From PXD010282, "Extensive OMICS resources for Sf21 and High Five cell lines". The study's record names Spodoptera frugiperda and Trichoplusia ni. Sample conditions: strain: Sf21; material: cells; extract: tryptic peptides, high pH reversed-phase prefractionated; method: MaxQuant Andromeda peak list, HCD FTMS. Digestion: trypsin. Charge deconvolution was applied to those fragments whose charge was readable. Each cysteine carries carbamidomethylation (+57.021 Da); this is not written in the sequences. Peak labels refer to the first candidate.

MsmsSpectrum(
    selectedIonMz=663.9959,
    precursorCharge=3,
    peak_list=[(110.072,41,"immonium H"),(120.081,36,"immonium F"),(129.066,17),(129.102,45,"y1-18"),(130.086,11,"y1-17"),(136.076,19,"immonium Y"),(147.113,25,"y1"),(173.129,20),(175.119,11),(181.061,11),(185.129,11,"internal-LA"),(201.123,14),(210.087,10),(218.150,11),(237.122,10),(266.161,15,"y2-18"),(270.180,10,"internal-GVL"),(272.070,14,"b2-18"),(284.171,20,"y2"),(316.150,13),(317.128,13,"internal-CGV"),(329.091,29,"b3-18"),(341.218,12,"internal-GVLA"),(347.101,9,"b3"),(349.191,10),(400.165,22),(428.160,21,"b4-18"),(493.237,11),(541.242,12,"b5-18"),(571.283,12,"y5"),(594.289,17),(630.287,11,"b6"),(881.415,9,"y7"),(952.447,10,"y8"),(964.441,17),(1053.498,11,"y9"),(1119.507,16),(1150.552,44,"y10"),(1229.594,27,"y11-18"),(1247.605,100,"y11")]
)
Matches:
* ECGVLAIPPTAFYSAEHK	0.99
Modifications: only the fixed ones
Calculated mass: 1988.9666 Da
Mass error: -0.4 ppm
Explained intensity: 73%
Cleavages seen: 10 of 17
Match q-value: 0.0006
Precursor neutral mass: 1988.966 Da
Order taken from the database: E1-G3, V4-A6, F12-Y13, S14-E16